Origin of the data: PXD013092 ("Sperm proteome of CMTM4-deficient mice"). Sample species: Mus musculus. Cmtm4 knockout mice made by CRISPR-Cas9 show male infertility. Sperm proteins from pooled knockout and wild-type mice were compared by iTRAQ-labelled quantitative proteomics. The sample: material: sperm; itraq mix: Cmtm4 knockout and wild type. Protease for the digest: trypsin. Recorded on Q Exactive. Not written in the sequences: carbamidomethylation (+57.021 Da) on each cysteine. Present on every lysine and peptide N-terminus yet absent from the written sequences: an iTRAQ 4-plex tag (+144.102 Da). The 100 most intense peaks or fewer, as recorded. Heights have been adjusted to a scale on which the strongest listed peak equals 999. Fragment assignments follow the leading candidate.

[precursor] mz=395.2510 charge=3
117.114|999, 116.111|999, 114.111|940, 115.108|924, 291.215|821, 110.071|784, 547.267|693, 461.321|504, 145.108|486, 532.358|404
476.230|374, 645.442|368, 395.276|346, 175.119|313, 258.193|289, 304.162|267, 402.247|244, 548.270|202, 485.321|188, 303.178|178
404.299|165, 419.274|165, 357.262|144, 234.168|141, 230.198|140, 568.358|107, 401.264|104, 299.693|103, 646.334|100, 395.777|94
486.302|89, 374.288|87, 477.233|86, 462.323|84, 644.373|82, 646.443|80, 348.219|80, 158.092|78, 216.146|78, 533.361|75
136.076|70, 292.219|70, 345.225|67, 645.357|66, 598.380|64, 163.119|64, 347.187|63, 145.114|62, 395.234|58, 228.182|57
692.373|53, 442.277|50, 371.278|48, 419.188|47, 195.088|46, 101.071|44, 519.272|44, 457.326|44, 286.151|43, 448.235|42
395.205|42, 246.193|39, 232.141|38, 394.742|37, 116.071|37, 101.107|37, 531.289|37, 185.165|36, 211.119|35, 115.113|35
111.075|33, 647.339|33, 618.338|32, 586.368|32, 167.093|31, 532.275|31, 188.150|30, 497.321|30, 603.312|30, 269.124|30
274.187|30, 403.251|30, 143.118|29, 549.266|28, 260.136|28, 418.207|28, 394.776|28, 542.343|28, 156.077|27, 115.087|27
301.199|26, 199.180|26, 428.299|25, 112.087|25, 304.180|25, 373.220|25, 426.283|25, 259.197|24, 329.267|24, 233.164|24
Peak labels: 291.215 (y1+ +K), 404.299 (y2+ +L), 461.321 (y3+ +G), 598.380 (y4+ +H), 299.693 (y4++), 258.193 (b1+ +L), 357.262 (b2+ +V), 485.321 (b3+ +Q), 586.368 (b4+ +T), 274.187 (y1-NH3+), 568.358 (b4-H2O+), 230.198 (a1+), 329.267 (a2+), 457.326 (a3+), 101.071 (immonium Q), 110.071 (immonium H), 145.108 (whole tag), 114.111 (reporter ion), 115.108 (reporter ion), 115.113 (reporter ion), 116.111 (reporter ion), 117.114 (reporter ion), 111.075 (immonium H isotope), 259.197 (b1+ isotope), 292.219 (y1+ isotope), 462.323 (y3+ isotope)
Candidate peptides: {"LVQTHGLK": "very strong, 99%"}
Modifications: only the fixed ones
Elemental formula: C48[13C]6H94N14[15N]2O13
Calculated mass: 1182.7328 Da
Precursor mass error: -1.4 ppm
Matched intensity: 55%
Cleavages seen: 7 of 7
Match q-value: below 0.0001
Protein: Coiled-coil domain-containing protein 81 (Ccdc81, Q9D5W4)
Protein positions: 85-92
Species: Mus musculus
Precursor neutral mass: 1182.731 Da
Order not shown by the fragments: none